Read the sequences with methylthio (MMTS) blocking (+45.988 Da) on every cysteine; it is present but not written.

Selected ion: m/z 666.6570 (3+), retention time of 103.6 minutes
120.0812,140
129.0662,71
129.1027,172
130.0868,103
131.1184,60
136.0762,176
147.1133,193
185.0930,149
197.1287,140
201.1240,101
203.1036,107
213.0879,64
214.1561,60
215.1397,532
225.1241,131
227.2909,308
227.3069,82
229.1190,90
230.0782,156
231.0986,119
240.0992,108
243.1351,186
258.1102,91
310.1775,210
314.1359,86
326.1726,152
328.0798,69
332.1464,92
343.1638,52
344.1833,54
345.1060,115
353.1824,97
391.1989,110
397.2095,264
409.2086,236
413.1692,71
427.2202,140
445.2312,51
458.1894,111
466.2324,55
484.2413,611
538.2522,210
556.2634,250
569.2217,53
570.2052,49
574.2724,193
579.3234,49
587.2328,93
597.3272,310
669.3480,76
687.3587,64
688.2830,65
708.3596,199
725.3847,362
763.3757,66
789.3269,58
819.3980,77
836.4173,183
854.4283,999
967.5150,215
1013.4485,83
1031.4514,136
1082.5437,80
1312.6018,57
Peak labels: 147.1133 -> y1 +K; 310.1775 -> y2 +Y; 397.2095 -> y3 +S; 484.2413 -> y4 +S; 597.3272 -> y5 +I; 725.3847 -> y6 +Q; 854.4283 -> y7 +E; 967.5150 -> y8 +I; 1082.5437 -> y9 +N[+0.9840]; 243.1351 -> b2 +EL; 344.1833 -> b3 +T; 445.2312 -> b4 +T; 574.2724 -> b5 +E; 687.3587 -> b6 +I; 1031.4514 -> b9 +DNN[+0.9840]; 129.1027 -> y1-H2O; 130.0868 -> y1-NH3; 466.2324 -> y4-H2O; 708.3596 -> y6-NH3; 836.4173 -> y7-H2O; 225.1241 -> b2-H2O; 326.1726 -> b3-H2O; 427.2202 -> b4-H2O; 556.2634 -> b5-H2O; 669.3480 -> b6-H2O; 1013.4485 -> b9-H2O; 215.1397 -> a2; 185.0930 -> int. TT-H2O; 201.1240 -> int. IS; 203.1036 -> int. TT; 213.0879 -> int. TE-H2O; 229.1190 -> int. ID; 230.0782 -> int. DN; 231.0986 -> int. TE; 240.0992 -> int. EQ-H2O; 258.1102 -> int. EQ; 314.1359 -> int. TTE-H2O; 332.1464 -> int. TTE; 343.1638 -> int. IDN; 345.1060 -> int. DNN[+0.9840]; 458.1894 -> int. IDNN[+0.9840]; 136.0762 -> Imm-Y
Ranking:
1) ELTTEIDNN[+0.9840]IEQISSYK (0.85)
2) ELTTEIDN[+0.9840]NIEQISSYK (0.10)
Elemental formula: C85H136N20O35; Calculated mass: 1996.9477 Da; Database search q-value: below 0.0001; Protein's organism: Homo sapiens; Precursor neutral mass: 1996.949 Da; Order taken from the database: E1-L2, D7-N8

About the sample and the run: The sample material stems from Arabidopsis thaliana. Conditions of this sample: strain: Col-0; material: seedlings, 7-day-old; extract: streptavidin pull-down of biotinylated proteins, on-bead trypsin digest. Protease for the digest: trypsin. Precursors were fragmented using HCD; instrument: Orbitrap Exploris 480.